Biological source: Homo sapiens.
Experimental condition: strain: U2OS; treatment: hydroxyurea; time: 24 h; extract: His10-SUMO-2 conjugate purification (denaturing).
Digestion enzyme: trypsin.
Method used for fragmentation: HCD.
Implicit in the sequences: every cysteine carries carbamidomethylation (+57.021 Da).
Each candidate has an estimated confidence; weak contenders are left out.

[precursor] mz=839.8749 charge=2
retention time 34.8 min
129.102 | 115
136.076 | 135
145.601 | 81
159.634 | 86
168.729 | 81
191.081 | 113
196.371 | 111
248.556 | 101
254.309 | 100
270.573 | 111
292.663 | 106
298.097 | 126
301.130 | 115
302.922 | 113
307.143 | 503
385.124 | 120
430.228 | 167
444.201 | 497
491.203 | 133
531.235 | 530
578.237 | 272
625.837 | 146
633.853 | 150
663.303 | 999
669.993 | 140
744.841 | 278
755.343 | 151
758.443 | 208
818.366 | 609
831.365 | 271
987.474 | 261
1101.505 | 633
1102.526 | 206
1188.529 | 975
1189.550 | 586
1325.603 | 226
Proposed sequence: [+43.0058]-FYHSNSGAQLSHCK (high)
Theoretical neutral mass: 1677.7318 Da
Share of listed intensity explained: 66%
Cleavages seen: 8 of 13
Protein match: Cip1-interacting zinc finger protein (CIZ1, Q9ULV3)
Location: 807-820
Neutral mass: 1677.735 Da
Ions assigned: 129.10 -> y_1-H2O; 136.08 -> imm. Y; 191.08 -> b_1; 298.10 -> internal HC; 301.13 -> internal YH; 307.14 -> y_2; 444.20 -> y_3; 491.20 -> b_3; 531.24 -> y_4; 578.24 -> b_4; 663.30 -> y_12 2+; 744.84 -> y_13 2+; 755.34 -> y_6-NH3; 831.37 -> prec-NH3 2+; 987.47 -> y_9; 1101.51 -> y_10; 1188.53 -> y_11; 1325.60 -> y_12